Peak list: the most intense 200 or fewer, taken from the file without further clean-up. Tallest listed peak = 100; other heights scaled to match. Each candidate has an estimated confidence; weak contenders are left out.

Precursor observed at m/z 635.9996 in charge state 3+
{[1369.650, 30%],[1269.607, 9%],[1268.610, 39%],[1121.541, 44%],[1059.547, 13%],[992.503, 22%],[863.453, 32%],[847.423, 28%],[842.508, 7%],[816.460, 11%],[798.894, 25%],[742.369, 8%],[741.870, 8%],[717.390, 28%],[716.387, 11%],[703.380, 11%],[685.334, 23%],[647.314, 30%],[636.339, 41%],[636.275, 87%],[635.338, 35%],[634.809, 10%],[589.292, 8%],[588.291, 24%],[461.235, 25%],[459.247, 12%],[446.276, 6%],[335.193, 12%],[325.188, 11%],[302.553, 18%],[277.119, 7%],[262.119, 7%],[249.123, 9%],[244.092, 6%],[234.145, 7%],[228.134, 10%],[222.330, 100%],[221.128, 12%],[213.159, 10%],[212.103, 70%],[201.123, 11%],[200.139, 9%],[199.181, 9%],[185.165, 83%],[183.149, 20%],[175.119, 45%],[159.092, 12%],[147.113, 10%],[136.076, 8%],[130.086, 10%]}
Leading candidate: VIPNLTFEEFKEFHR
Confidence: high
Modified residues: none; Elemental formula: C90H132N22O24; Calculated mass: 1904.9785 Da; Precursor mass error: -0.8 ppm; Backbone bonds with an ion: 12 of 14; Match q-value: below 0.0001; Protein: Peptidase M16C associated domain-containing protein (KK1_033364, A0A151RRD0); Protein positions: 310-324; Organism: Cajanus cajan
Fragment assignments:
175.12	y1
185.17	a2
200.14	int. NL-CO
212.10	int. PN
213.16	b2
221.13	int. TF-CO
228.13	int. NL
249.12	int. TF
277.12	int. FE
325.19	int. IPN
459.25	y3
588.29	y4
589.29	y4 isotope
685.33	y10++
716.39	y5
741.87	y11++
742.37	y11++ isotope
798.89	y12++
847.42	y13++
863.45	y6
992.50	y7
1121.54	y8
1268.61	y9
1269.61	y9 isotope
1369.65	y10
Probable second peptide in the scan: LKFNVDVVESEWGEGAK (3+, m/z 636.32): y1 147.11, y5 461.24, y6 647.31, b6 717.39, b7 816.46

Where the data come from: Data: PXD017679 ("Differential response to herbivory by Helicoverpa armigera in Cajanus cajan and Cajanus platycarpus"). The origin of the sample is Cajanus cajan. The sample: material: leaf. The digesting enzyme was trypsin. Note that the instrument was Q Exactive HF.